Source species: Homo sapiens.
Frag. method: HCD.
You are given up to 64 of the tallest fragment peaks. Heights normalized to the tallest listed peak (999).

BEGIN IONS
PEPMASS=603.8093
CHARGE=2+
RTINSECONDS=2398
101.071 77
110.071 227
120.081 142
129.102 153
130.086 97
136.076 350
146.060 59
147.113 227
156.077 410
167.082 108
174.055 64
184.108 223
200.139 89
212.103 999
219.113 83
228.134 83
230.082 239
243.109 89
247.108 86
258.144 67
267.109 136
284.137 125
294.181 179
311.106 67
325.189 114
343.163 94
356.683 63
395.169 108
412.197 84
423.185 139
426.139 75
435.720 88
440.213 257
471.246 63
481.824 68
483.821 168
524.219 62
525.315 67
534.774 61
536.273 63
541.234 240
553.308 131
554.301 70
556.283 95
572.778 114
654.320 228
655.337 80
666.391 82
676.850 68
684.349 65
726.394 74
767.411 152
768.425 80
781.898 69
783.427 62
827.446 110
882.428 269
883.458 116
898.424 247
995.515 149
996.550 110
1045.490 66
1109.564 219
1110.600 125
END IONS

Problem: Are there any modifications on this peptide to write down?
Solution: No, none.

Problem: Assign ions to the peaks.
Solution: {"y1 +H": 156.077, "y2 +Q": 284.137, "y3 +Q": 412.197, "y4 +E": 541.234, "y5 +L": 654.320, "y6 +L": 767.411, "y7 +D": 882.428, "y8 +L": 995.515, "y9 +N": 1109.564, "b2 +PN": 212.103, "b3 +L": 325.189, "b4 +D": 440.213, "b5 +L": 553.308, "b6 +L": 666.391, "y2-NH3": 267.109, "y3-NH3": 395.169, "y4-NH3": 524.219, "b4-NH3": 423.185, "b5-NH3": 536.273, "a2": 184.108, "internal-NL-CO": 200.139, "internal-NL": 228.134, "internal-NLD": 343.163, "internal-DLLE": 471.246, "Q immonium": 101.071, "H immonium": 110.071}

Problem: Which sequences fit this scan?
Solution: PNLDLLEQQH
Reliability: high

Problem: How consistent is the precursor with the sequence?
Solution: Referenced to the computed m/z of 603.8093, the error is 0.0 ppm.

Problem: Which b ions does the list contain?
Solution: b2, b3, b4, b5 and b6.

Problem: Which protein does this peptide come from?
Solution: Alpha-actinin-4 (ACTN4, O43707), residues 702 to 711.